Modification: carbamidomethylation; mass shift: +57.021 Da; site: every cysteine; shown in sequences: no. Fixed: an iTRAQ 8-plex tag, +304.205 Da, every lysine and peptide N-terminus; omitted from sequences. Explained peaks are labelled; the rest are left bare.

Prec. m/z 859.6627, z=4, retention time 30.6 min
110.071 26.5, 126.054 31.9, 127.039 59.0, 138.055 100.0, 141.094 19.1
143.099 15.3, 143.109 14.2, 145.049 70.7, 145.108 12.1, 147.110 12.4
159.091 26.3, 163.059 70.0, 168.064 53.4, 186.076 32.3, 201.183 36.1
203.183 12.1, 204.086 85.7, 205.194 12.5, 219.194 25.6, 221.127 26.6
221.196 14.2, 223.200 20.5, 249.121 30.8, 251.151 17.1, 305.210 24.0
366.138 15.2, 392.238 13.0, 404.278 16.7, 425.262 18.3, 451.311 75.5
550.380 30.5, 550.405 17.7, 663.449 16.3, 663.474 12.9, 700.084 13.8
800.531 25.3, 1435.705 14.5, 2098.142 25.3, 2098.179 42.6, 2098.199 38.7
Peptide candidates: not identified
Observed mass: 3434.622 Da

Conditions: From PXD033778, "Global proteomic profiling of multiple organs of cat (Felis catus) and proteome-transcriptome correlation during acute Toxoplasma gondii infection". Sample origin: Felis catus. Protein cleavage by trypsin. The mass spectrometer was TripleTOF 5600.